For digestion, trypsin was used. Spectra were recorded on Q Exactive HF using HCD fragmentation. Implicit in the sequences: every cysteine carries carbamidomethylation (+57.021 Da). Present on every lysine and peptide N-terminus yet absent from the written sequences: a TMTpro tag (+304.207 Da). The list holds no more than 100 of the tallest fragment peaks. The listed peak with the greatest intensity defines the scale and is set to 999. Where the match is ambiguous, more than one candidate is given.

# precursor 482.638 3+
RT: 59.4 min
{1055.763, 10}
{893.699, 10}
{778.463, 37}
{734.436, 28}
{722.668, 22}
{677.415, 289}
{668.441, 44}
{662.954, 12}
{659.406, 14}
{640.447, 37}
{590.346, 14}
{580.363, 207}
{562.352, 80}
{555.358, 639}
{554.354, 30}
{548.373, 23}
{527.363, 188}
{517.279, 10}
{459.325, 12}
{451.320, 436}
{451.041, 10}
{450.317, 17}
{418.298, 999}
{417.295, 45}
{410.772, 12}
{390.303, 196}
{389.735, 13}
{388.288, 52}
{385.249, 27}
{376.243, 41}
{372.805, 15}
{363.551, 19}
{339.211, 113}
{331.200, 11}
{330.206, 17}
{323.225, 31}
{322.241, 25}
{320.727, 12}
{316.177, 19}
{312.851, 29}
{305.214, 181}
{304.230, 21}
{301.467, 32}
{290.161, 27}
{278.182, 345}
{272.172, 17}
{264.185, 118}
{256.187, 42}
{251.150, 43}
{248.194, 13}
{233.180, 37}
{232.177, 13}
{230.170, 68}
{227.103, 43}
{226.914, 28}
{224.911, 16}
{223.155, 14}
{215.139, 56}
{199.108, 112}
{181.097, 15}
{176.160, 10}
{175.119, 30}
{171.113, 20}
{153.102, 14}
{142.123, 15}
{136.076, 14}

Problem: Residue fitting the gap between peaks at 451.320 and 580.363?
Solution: Measured gap 129.043 versus residue mass 129.043: a match to glutamate (E).

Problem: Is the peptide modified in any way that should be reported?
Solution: No, none.

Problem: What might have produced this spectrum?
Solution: LHITPEK
ID confidence: confident, 99%

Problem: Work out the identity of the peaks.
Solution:
171.113,internal TP-CO
181.097,internal TP-H2O
199.108,internal TP
215.139,internal IT
223.155,internal HI-CO
227.103,internal PE
251.150,internal HI
278.182,b2++
305.214,cleaved tag
330.206,y3-H2O++
339.211,y3++
376.243,b4-H2O++
385.249,b4++
389.735,y4++
390.303,a1
418.298,b1
451.320,y1
527.363,a2
555.358,b2
562.352,y2-H2O
580.363,y2
640.447,a3
659.406,y3-H2O
668.441,b3
677.415,y3
778.463,y4

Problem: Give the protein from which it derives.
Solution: Phosphatidylinositol-3-phosphatase SAC1 (Sacm1l, Q9EP69), residues 11 to 17.